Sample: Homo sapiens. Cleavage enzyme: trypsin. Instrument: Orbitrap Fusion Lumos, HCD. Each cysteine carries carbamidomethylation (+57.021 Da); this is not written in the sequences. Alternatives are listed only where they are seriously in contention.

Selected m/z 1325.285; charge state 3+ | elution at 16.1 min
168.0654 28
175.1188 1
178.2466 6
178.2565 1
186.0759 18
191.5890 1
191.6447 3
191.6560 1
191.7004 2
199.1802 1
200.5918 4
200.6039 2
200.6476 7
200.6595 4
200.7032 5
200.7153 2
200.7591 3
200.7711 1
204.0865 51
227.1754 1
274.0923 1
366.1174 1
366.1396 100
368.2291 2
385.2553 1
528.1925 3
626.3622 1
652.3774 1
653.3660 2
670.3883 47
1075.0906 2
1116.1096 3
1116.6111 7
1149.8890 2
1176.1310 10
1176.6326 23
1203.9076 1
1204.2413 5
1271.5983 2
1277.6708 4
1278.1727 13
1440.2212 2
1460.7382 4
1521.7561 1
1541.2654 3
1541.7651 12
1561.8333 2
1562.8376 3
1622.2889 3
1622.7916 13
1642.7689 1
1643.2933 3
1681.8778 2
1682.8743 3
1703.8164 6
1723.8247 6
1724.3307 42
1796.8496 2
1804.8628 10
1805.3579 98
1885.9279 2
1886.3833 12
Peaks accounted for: 175.1188 y1, 385.2553 y3, 670.3883 y6, 227.1754 b2, 368.2291 y3-NH3, 652.3774 y6-H2O, 653.3660 y6-NH3, 199.1802 a2, 168.0654 HexNAc-2H2O oxonium, 186.0759 HexNAc-H2O oxonium, 204.0865 HexNAc oxonium, 366.1396 HexHexNAc oxonium, 528.1925 Hex2HexNAc oxonium, 1176.1310 Y1++, 1277.6708 Y2++, 1176.6326 Y1++ isotope
Putative peptide: IIVPLNNREN[+1825.6610]ISDPTSPLR
Estimated confidence: good, 90%
Lower-ranked matches: none
Formula: C163H273N33O80 | Theoretical neutral mass: 3972.8309 Da | Intensity explained: 49% | Bond coverage: 4 of 18 | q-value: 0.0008 | Protein: Immunoglobulin J chain (JCHAIN, P01591) | Organism: Homo sapiens | Observed mass: 3972.833 Da